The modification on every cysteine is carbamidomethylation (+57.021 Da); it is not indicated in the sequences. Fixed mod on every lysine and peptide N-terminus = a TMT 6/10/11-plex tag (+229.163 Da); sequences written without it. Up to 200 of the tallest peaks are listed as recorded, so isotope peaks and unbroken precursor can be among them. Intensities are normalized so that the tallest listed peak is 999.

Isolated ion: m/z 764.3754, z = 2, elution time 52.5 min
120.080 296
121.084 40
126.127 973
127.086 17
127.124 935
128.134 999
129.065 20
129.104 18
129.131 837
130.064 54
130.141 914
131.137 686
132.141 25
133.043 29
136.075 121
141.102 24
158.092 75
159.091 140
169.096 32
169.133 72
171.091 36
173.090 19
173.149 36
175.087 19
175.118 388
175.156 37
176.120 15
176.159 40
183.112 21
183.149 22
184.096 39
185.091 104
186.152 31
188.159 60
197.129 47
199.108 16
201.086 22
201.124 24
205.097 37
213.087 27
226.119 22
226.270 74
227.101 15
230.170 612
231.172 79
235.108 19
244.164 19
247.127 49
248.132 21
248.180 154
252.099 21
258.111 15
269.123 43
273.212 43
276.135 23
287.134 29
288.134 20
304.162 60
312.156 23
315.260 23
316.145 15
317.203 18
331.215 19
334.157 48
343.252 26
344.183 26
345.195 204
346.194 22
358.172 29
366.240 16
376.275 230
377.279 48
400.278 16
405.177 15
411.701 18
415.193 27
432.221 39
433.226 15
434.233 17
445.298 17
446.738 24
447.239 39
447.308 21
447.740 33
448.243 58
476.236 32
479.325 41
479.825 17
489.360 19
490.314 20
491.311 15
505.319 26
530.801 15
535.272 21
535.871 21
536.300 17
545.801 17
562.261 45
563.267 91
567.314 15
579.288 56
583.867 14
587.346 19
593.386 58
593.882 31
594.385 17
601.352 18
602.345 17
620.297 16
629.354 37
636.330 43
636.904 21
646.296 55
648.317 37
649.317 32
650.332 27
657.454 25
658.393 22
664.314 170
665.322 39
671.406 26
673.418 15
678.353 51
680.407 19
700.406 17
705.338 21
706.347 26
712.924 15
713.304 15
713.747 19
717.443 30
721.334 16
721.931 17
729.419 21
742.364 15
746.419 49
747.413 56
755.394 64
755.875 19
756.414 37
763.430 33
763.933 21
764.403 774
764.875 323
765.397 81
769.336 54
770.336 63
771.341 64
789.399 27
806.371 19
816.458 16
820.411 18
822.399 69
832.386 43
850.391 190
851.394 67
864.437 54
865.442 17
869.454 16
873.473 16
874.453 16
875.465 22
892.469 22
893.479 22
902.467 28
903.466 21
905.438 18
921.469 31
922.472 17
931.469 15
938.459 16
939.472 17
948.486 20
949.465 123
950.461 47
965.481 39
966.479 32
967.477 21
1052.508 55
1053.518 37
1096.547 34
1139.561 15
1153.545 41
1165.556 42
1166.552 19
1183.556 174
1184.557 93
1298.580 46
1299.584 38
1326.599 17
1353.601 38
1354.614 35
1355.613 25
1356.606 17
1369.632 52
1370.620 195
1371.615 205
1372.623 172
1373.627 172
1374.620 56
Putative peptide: DMSTWVFGAER [near certain]
Modifications: only the fixed ones; Formula: C65[13C]4H103N16[15N]O20S; Theoretical neutral mass: 1526.7391 Da; Intensity explained: 60%; Backbone bonds with an ion: 10 of 10; Source protein: Periodic tryptophan protein 2 homolog (PWP2, Q15269); Position in protein: 165-175; Species: Homo sapiens; Order not shown by the fragments: none
Fragment ions: 120.080 [immonium F]; 121.084 [immonium F isotope]; 126.127 [reporter]; 127.124 [reporter]; 128.134 [reporter]; 129.131 [reporter]; 130.141 [reporter]; 131.137 [reporter]; 132.141 [reporter isotope]; 158.092 [y1-NH3+]; 159.091 [immonium W]; 175.118 [y1+]; 176.120 [y1+ isotope]; 230.170 [cleaved tag]; 231.172 [cleaved tag isotope]; 276.135 [int(FGA)]; 287.134 [y2-NH3+]; 304.162 [y2+]; 317.203 [a1+]; 345.195 [b1+]; 358.172 [y3-NH3+]; 405.177 [int(FGAE)]; 415.193 [y4-NH3+]; 432.221 [y4+]; 433.226 [y4+ isotope]; 448.243 [a2+]; 476.236 [b2+]; 535.272 [a3+]; 562.261 [y5-NH3+]; 563.267 [b3+]; 579.288 [y5+]; 646.296 [b4-H2O+]; 664.314 [b4+]; 665.322 [b4+ isotope]; 678.353 [y6+]; 822.399 [a5+]; 832.386 [b5-H2O+]; 850.391 [b5+]; 851.394 [b5+ isotope]; 864.437 [y7+]; 865.442 [y7+ isotope]; 921.469 [a6+]; 922.472 [a6+ isotope]; 949.465 [b6+]; 950.461 [b6+ isotope]; 965.481 [y8+]; 966.479 [y8+ isotope]; 967.477 [y8+ 2nd isotope]; 1052.508 [y9+]; 1053.518 [y9+ isotope]; 1096.547 [b7+]; 1153.545 [b8+]; 1165.556 [y10-H2O+]; 1166.552 [y10-H2O+ isotope]; 1183.556 [y10+]; 1184.557 [y10+ isotope]

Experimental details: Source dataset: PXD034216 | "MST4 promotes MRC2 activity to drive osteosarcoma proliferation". Sample from Homo sapiens. Cell pellets lysed in SDT buffer, FASP trypsin digestion, TMT 6-plex labelling, high-pH reverse-phase fractionation, nanoLC C18 separation, Orbitrap data-dependent top10 HCD acquisition in positive mode. Recorded for this sample: strain: SaOS-2; material: osteosarcoma cells; tmt mix: MST4 overexpression and empty vector control, three replicates each. Peptides were produced with trypsin as the protease. These are HCD spectra acquired on Orbitrap Fusion.